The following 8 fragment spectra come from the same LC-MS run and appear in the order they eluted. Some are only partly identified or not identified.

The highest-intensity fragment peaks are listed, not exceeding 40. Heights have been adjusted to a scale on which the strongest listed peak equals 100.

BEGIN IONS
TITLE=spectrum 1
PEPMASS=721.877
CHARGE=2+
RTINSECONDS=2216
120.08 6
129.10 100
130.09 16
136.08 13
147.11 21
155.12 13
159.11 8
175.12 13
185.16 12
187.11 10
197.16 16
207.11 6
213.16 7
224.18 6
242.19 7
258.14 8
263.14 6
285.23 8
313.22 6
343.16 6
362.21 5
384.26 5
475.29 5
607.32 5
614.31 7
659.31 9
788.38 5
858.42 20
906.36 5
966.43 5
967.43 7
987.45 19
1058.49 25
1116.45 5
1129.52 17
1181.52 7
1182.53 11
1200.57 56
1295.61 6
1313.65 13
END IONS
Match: KIAAAEAQSSFYR via the M+1 peak - 99%
Explained peaks: y11 1200.57; y9 1058.49; y7 858.42; y8 987.45; y10 1129.52; y12 1313.65; Imm-Y 136.08; y1 175.12; y5 659.31; a3 285.23; b2 242.19; b3 313.22; y12-H2O 1295.61; b2-H2O 224.18; Imm-F 120.08; internal AAAE 343.16; b4 384.26

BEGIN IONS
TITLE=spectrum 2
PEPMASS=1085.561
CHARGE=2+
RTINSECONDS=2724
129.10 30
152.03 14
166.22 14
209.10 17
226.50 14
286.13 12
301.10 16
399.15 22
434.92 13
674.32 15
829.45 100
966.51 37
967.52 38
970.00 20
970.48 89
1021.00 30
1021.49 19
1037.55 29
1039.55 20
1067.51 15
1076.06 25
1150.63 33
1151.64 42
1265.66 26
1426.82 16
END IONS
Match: KTPDGEFKDIAHPINTQTR via the M+2 peak - 90%
Explained peaks: y7 829.45; y10 isotope 1151.64; y8 isotope 967.52; y8 966.51; y10 1150.63; y9 1037.55; y11 1265.66; p-NH3++ 1076.06; internal PDGE 399.15; y17++ 970.00; internal PDGEFK 674.32

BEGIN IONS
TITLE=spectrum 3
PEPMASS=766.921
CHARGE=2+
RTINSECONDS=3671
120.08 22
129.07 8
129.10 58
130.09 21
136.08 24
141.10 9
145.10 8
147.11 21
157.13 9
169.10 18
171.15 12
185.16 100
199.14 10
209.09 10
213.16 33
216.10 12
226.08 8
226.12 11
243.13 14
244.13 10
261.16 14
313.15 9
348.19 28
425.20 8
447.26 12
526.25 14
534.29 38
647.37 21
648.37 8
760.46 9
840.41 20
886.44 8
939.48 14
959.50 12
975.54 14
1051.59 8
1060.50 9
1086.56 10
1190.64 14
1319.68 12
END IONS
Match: VIENTNTLLSVSNK via the M+1 peak - 99%
Explained peaks: a2 185.16; y1-H2O 129.10; y5 534.29; b2 213.16; y3 348.19; y1-NH3 130.09; y6 647.37; y1 147.11; y11 1190.64; y9 975.54; internal IE 243.13; y2 261.16; y12 1319.68; internal NT 216.10; y4 447.26; y2-NH3 244.13; y7 760.46

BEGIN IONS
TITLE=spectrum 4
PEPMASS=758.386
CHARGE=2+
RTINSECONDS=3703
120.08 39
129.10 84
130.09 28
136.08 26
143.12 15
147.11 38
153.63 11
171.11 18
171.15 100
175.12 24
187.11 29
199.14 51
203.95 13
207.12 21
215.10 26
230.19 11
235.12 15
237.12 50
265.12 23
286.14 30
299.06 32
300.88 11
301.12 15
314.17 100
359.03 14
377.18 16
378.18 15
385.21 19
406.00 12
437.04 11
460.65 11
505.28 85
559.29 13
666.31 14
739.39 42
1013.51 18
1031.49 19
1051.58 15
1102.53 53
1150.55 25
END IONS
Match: VVDVAEYPHPGFGK via the M+1 peak - 99%
Explained peaks: b3 314.17; a2 171.15; y5 505.28; y1-H2O 129.10; y10 1102.53; b2 199.14; y7 739.39; Imm-F 120.08; y1 147.11; internal DVA 286.14; y2-NH3 187.11; y1-NH3 130.09; Imm-Y 136.08; internal VD 215.10; internal PH-CO 207.12; internal VDVA 385.21; y9 1031.49; internal VA 171.11; internal VA-CO 143.12; internal PH 235.12

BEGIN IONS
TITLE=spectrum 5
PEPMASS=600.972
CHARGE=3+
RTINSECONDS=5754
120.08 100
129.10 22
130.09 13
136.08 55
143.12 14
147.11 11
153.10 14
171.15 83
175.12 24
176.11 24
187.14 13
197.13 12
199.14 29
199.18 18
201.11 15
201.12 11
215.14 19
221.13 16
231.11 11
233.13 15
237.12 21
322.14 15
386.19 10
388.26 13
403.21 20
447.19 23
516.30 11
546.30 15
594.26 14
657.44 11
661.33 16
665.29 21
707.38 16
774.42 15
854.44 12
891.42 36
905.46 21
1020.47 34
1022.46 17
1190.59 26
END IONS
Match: VVFTYGIDMLDENRK via the M+1 peak - 99%
Explained peaks: Imm-F 120.08; a2 171.15; Imm-Y 136.08; y8 1020.47; b2 199.14; y10 1190.59; y1-H2O 129.10; y7 905.46; y5 661.33; internal TYG 322.14; y4 546.30; y6 774.42; y1-NH3 130.09; y1 147.11

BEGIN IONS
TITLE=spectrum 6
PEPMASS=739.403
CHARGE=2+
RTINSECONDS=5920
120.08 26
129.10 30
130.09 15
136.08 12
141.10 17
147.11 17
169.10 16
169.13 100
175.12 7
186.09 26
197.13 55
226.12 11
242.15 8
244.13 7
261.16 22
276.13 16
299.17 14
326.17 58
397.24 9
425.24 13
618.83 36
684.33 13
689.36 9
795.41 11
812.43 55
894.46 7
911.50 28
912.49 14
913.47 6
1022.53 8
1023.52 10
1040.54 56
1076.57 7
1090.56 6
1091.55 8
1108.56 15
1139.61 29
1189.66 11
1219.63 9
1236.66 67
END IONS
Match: not identified

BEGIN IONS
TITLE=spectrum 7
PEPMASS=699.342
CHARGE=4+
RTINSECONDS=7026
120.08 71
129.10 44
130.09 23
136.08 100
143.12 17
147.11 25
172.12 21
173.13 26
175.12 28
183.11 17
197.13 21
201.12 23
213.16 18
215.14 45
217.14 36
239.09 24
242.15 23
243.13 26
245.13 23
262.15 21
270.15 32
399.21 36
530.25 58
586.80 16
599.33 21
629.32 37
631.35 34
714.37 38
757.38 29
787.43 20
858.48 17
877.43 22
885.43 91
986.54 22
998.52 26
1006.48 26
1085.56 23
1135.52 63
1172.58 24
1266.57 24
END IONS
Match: KLDEIDYEEMLELSSLGAQVMHSR via the M+1 peak - 99%
Explained peaks: Imm-Y 136.08; y8 885.43; b9 1135.52; y4 530.25; internal EI-CO 215.14; b6 714.37; y5 629.32; y3 399.21; internal ML-CO 217.14; y6 757.38; y1 175.12; internal EI 243.13; y9 998.52; b8 1006.48; internal LS-CO 173.13; b10 1266.57; y11 1172.58; internal LS 201.12; internal LGA 242.15; internal ML 245.13; y10 1085.56; b7 877.43; b5 599.33; y2 262.15; internal LS-H2O 183.11; y11++ 586.80

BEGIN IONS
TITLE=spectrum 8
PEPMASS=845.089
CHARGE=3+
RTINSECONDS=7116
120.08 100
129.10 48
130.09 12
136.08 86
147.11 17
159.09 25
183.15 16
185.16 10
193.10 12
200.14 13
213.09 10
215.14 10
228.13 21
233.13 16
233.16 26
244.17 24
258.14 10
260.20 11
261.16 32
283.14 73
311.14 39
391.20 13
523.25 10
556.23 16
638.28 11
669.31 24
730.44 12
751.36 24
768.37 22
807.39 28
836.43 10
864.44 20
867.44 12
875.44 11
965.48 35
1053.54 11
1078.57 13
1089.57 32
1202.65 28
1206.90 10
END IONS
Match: FYIGYEEKEPLAEIVLDDFNK via the M+1 peak - 90%
Explained peaks: Imm-F 120.08; Imm-Y 136.08; a2 283.14; y1-H2O 129.10; b2 311.14; y2 261.16; y6 751.36; y1 147.11; y3-NH3 391.20; y1-NH3 130.09; y5 638.28; internal EK 258.14; y4 523.25

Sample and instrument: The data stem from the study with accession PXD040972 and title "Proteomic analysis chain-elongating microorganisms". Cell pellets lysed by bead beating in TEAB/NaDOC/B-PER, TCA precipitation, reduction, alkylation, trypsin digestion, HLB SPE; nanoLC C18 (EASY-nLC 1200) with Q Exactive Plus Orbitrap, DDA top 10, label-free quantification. Enzyme used for proteolysis: trypsin. The data were collected using HCD fragmentation.